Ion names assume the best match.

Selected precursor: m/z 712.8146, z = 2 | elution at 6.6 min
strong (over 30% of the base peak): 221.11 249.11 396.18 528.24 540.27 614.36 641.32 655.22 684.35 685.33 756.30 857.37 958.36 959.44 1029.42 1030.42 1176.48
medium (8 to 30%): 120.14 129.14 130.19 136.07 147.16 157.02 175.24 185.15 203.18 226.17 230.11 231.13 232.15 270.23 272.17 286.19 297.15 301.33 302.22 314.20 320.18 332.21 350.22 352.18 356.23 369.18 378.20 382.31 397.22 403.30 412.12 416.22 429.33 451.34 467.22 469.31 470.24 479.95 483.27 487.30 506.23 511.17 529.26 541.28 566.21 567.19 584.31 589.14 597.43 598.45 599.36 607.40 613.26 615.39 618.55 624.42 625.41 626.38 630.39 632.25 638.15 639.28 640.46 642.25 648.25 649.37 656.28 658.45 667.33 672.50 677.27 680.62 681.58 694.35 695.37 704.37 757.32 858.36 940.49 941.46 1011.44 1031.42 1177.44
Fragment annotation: 232.15 = y2 +GR; 369.18 = y3 +H; 483.27 = y4 +N; 540.27 = y5 +G; 655.22 = y6 +D; 756.30 = y7 +T; 857.37 = y8 +T; 429.33 = y8^2; 958.36 = y9 +T; 1029.42 = y10 +A; 1176.48 = y11 +F; 639.28 = y12^2 +T; 249.11 = b2 +M[Oxidation]T; 396.18 = b3 +F; 467.22 = b4 +A; 157.02 = y1-18; 352.18 = y3-17; 1011.44 = y10-18; 231.13 = b2-18; 378.20 = b3-18; 221.11 = a2; 120.14 = F immonium; 541.28 = y5+i; 656.28 = y6+i; 757.32 = y7+i; 858.36 = y8+i; 959.44 = y9+i; 1030.42 = y10+i; 1177.44 = y11+i
Putative peptide: M[Oxidation]TFATTTDGNHGR
Conf.: secure, 99%
Modified residues: oxidation on M1
Elemental formula: C57H89N19O22S
Theoretical neutral mass: 1423.6150 Da
Matched intensity: 44%
Source protein: Diaminopropionate ammonia-lyase (ygeX, P66901)
Protein's organism: Escherichia coli
Order not shown by the fragments: G12-R13

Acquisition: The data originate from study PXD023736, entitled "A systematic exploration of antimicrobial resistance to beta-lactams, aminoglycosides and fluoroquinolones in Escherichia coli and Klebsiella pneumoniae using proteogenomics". Biological source: Escherichia coli. Sample conditions: material: cell pellet; medium: Mueller-Hinton II broth; time: overnight culture. Digestion: trypsin. For these measurements the instrument was Orbitrap Fusion Lumos and fragmentation was done by HCD. The fragment scans are low resolution (about ±0.5 m/z).